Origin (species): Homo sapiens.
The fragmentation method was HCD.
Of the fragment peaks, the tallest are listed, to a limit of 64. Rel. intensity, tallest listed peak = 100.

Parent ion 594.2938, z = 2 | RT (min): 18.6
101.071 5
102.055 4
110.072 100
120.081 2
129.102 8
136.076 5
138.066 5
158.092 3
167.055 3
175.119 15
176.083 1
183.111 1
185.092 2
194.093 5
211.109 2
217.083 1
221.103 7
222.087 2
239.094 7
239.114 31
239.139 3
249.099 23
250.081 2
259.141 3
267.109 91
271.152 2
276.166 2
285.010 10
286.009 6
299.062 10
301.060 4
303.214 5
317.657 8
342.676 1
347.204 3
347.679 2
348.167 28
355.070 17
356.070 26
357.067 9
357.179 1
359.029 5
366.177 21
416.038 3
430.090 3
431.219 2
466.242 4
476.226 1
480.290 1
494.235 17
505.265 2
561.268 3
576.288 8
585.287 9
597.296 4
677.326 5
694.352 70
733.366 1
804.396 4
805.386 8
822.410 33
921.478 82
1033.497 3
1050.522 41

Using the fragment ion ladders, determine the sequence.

Precursor m/z 594.2938, charge 2+, neutral mass 1186.573 Da.

The y series goes from the C-terminus, and its starting value is water plus a proton (19.018):
y1 175.119: +156.101 = R
y2 276.166: +101.047 = T
y3 347.204: +71.038 = A
y5 597.296: +250.092 = a gap that fits S + Y (order open)
y6 694.352: +97.056 = P
y7 822.410: +128.058 = Q
y8 921.478: +99.068 = V
y9 1050.522: +129.044 = E
How far from the last y ion to MH+? 137.06 = H

b series read N-terminus first; origin at a proton (1.007):
b2 267.109: +266.102 = a gap that fits E + H (order open)
b3 366.177: +99.068 = V
b4 494.235: +128.058 = Q

Together the steps give HEVQP{250.092}ATR, with each open stretch written as its mass.

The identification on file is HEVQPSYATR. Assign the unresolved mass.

Gap 250.092 -> SY (250.095)
Its calculated mass is 1186.573 Da, and the precursor gives 1186.573.

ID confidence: high
Fragment annotation: imm Q (101.071), imm E (102.055), imm H (110.072), imm Y (136.076), y1-NH3 (158.092), y1 (175.119), internal PS (185.092), a2 (239.114), b2-H2O (249.099), y2-NH3 (259.141), b2 (267.109), y2 (276.166), y3 (347.204), y6++ (347.679), b3-H2O (348.167), internal EVQ (357.179), b3 (366.177), a4 (466.242), b4-H2O (476.226), b4 (494.235), precursor-H2O++ (585.287), y5 (597.296), y6-NH3 (677.326), y6 (694.352), y7-H2O (804.396), y7-NH3 (805.386), y7 (822.410), y8 (921.478), y9-NH3 (1033.497), y9 (1050.522)